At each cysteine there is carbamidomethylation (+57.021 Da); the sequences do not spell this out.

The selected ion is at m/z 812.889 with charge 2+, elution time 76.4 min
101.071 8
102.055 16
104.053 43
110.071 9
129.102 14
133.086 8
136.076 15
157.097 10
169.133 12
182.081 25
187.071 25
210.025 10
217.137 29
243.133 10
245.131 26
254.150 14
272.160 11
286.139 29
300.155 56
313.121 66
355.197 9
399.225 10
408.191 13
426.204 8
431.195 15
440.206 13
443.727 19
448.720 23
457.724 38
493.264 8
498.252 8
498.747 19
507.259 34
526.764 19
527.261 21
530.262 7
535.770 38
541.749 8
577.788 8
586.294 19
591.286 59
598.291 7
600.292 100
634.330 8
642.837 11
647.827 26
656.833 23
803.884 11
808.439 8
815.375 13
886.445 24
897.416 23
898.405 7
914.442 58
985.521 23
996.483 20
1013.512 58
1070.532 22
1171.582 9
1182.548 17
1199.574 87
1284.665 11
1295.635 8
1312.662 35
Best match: QNQRGSGSVVGELMY
Probability: 99%
Molecular formula: C67H109N21O24S | Calculated monoisotopic mass: 1623.7675 Da | Explained intensity: 86% | Backbone bonds with an ion: 7 of 14 | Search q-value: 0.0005 | Protein match: Electrogenic aspartate/glutamate antiporter SLC25A12, mitochondrial (SLC25A12, O75746) | Taxon: Homo sapiens | Order not fixed by the main ion series: Q1-S8
Fragment annotation: 182.08 (y1 +Y); 313.12 (y2 +M); 426.20 (y3 +L); 815.38 (b8); 408.19 (b8^2); 914.44 (b9 +V); 457.72 (b9^2); 1013.51 (b10 +V); 507.26 (b10^2); 1070.53 (b11 +G); 535.77 (b11^2); 1199.57 (b12 +E); 600.29 (b12^2); 1312.66 (b13 +L); 656.83 (b13^2); 897.42 (b9-NH3); 448.72 (b9-H2O^2); 996.48 (b10-NH3); 498.25 (b10-H2O^2); 498.75 (b10-NH3^2); 526.76 (b11-H2O^2); 1182.55 (b12-NH3); 591.29 (b12-H2O^2); 1295.64 (b13-NH3); 647.83 (b13-H2O^2); 101.07 (a1); 886.45 (a9); 985.52 (a10); 1171.58 (a12); 1284.67 (a13); 803.88 (p-H2O^2); 129.10 (int VG-CO); 157.10 (int VG); 187.07 (int GE); 217.14 (int LM-CO); 243.13 (int EL); 245.13 (int LM); 286.14 (int VGE); 300.16 (int GEL); 399.23 (int VGEL); 431.20 (int GELM); 102.06 (Imm-E); 104.05 (Imm-M); 136.08 (Imm-Y); 527.26 (b11-H2O^2 iso1)

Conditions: In terms of species, the sample is from Homo sapiens. Sample details: material: prefrontal cortex, sarkosyl-insoluble filament extract; clinical group: FTLD-TDP type C; extract: sarkosyl-insoluble, chymotrypsin digest; fraction: 2. Enzyme: chymotrypsin. Fragmentation: HCD; instrument: Q Exactive Plus.